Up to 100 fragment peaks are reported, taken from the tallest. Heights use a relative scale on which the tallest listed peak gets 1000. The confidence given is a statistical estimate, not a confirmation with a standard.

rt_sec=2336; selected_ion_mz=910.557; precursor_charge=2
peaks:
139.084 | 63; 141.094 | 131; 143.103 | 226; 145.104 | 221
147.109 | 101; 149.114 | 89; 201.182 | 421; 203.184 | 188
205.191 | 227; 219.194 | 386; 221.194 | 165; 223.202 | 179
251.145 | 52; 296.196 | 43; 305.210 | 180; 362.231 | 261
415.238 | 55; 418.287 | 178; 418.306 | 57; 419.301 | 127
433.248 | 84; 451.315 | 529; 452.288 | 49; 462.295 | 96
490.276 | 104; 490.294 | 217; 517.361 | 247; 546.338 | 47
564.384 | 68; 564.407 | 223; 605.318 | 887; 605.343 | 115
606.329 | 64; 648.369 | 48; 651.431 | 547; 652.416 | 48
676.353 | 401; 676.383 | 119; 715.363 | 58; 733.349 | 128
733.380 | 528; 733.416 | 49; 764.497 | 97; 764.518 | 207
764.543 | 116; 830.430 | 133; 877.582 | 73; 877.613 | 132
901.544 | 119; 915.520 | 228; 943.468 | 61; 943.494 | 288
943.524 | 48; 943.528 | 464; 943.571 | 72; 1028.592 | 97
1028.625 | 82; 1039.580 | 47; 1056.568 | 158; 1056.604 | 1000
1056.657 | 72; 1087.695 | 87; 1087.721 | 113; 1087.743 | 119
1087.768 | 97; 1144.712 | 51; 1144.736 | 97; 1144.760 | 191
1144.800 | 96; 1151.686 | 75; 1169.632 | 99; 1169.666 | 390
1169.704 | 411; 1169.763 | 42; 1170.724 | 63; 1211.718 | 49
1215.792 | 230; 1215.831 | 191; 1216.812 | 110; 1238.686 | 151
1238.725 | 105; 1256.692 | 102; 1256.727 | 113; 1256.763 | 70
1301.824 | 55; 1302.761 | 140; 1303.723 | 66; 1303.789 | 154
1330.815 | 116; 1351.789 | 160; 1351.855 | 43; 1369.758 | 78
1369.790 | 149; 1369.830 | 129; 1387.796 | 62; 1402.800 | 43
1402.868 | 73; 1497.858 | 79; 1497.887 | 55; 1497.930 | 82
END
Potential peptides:
  (+304.21)-GQDAGPLLISLK(+304.21), 0.99
Mods: an iTRAQ 8-plex tag on the N-terminus and an iTRAQ 8-plex tag on K12 | Calculated monoisotopic mass: 1819.1029 Da | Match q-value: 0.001 | Source protein: Coronin (CORO1A, A0ABI7ZW73) | Protein positions: 382-393 | Neutral mass: 1819.099 Da | Order taken from the database: none
Peaks accounted for: 451.315 = y1, 564.407 = y2, 651.431 = y3, 764.518 = y4, 877.613 = y5, 1087.743 = y7, 1144.760 = y8, 1215.792 = y9, 1330.815 = y10, 362.231 = b1, 490.294 = b2, 605.318 = b3, 676.353 = b4, 733.380 = b5, 830.430 = b6, 943.524 = b7, 1056.604 = b8, 1169.666 = b9, 1256.727 = b10, 1369.790 = b11, 715.363 = b5-H2O, 1039.580 = b8-NH3, 1151.686 = b9-H2O, 1238.686 = b10-H2O, 1351.789 = b11-H2O, 462.295 = a2, 915.520 = a7, 901.544 = prec-H2O 2+, 305.210 = intact tag

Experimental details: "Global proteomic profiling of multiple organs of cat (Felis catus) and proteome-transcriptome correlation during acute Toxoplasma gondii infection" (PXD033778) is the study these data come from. Sample: Felis catus. Conditions of this sample: time: 7 days post-infection. Proteins were digested with trypsin. Acquired on TripleTOF 5600.